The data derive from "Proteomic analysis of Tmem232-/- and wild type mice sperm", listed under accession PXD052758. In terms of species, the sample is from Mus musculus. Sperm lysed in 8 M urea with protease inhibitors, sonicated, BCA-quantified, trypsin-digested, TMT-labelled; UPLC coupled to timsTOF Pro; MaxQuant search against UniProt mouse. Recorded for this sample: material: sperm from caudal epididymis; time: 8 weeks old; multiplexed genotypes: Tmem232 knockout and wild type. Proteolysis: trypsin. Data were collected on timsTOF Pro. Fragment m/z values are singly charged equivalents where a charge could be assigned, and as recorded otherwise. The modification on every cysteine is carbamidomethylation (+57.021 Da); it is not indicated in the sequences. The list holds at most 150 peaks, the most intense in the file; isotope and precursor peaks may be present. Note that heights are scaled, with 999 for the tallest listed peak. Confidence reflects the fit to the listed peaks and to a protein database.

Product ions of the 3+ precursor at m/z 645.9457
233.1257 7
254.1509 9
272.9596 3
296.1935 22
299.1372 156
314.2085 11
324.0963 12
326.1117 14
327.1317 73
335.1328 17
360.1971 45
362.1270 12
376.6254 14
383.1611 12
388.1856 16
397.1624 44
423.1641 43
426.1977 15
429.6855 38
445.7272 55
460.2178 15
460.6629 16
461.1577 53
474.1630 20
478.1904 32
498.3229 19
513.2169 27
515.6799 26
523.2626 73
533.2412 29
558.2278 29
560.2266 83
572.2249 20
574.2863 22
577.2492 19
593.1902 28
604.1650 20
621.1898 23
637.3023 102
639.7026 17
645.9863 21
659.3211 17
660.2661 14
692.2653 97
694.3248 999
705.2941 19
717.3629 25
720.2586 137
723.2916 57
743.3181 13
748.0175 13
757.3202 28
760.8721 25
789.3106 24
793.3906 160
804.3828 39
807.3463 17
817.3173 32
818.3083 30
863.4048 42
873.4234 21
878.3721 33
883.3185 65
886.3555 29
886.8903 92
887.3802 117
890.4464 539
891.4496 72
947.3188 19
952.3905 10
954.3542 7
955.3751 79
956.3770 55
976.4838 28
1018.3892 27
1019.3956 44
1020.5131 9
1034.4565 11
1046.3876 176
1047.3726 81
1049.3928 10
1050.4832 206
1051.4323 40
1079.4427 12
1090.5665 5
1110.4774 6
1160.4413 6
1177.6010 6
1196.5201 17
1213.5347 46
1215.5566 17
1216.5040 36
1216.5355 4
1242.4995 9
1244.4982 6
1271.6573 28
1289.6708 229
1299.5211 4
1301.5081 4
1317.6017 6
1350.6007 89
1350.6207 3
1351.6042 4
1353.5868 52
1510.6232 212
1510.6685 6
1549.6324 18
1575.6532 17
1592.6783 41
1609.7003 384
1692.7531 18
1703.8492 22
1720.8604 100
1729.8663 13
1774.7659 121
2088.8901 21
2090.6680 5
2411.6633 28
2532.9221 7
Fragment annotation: 360.1971 is y(3) +QGR, 523.2626 is y(4) +Y, 637.3023 is y(5) +N, 694.3248 is y(6) +G, 793.3906 is y(7) +V, 890.4464 is y(8) +P, 445.7272 is y(8)++, 1050.4832 is y(9) +C, 1213.5347 is y(10) +Y, 1350.6007 is y(11) +H, 1510.6232 is y(12) +C, 1609.7003 is y(13) +V, 886.8903 is y(14)++ +Y, 327.1317 is b(2) +YY, 426.1977 is b(3) +V, 723.2916 is b(5) +CH, 886.3555 is b(6) +Y, 1046.3876 is b(7) +C, 572.2249 is b(8)++ +P, 1242.4995 is b(9) +V, 1299.5211 is b(10) +G, 873.4234 is y(8)-NH3, 1196.5201 is y(10)-NH3, 1592.6783 is y(13)-NH3, 878.3721 is y(14)-NH3++, 705.2941 is b(5)-H2O, 299.1372 is a(2), 1018.3892 is a(7), 254.1509 is internal PVG, 335.1328 is internal GNY, 397.1624 is internal VCH, 461.1577 is internal CHY, 560.2266 is internal YVCH, 621.1898 is internal CHYC, 891.4496 is y(8) 13C, 1351.6042 is y(11) 13C
ID: YYVCHYCPVGNYQGR (confident)
Modified residues: only the fixed ones
Chemical formula: C86H118N24O24S2
Theoretical neutral mass: 1934.8192 Da
Error: -2.0 ppm
Share of listed intensity explained: 62%
Backbone bonds with an ion: 12 of 14
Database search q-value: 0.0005
Organism: Mus musculus
Precursor neutral mass: 1934.815 Da